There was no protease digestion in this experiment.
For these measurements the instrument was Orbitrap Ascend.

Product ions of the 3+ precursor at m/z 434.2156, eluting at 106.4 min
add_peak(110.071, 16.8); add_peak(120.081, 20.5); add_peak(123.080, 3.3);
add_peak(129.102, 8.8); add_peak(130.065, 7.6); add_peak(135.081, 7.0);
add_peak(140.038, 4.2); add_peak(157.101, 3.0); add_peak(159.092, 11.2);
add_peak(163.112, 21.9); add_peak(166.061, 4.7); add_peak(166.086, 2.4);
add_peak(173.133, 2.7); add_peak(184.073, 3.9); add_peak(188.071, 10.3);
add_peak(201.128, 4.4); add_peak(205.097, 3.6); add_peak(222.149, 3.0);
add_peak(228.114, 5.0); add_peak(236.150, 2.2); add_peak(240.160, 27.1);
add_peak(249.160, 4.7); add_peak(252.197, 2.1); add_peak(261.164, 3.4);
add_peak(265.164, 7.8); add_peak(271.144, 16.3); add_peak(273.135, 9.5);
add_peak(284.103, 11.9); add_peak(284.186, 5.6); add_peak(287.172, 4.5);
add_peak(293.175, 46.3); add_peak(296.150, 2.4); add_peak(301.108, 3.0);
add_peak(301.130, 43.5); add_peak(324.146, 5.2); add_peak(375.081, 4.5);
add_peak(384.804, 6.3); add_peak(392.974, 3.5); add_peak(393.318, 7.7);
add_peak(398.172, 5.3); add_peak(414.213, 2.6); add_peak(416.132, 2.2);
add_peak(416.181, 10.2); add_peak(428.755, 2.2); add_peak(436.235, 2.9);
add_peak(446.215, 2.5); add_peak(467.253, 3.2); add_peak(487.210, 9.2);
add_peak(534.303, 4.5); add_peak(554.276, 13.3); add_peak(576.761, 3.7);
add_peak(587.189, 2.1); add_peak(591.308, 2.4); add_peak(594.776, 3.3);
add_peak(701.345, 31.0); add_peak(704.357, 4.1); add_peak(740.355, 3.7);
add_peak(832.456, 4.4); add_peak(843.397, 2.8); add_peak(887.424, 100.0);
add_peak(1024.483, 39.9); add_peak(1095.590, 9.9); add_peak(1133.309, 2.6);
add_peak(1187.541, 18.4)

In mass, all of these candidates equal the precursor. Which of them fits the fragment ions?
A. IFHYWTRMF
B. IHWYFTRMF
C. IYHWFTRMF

The peptide is IYHWFTRMF (C). Matched b and y fragment ions: 5 for A, 4 for B and 7 for C.

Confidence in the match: almost certain
Identified fragments: y6 (887.424), YH internal (301.130), y7 (1024.483), y5 (701.345), immonium F (120.081), y8 (1187.541), immonium H (110.071), y4 (554.276), immonium W (159.092), YH-CO internal (273.135), YHW internal (487.210), HW internal (324.146), a2 (249.160), b3 (414.213), HW-CO internal (296.150), WFTR internal (591.308), y1 (166.086)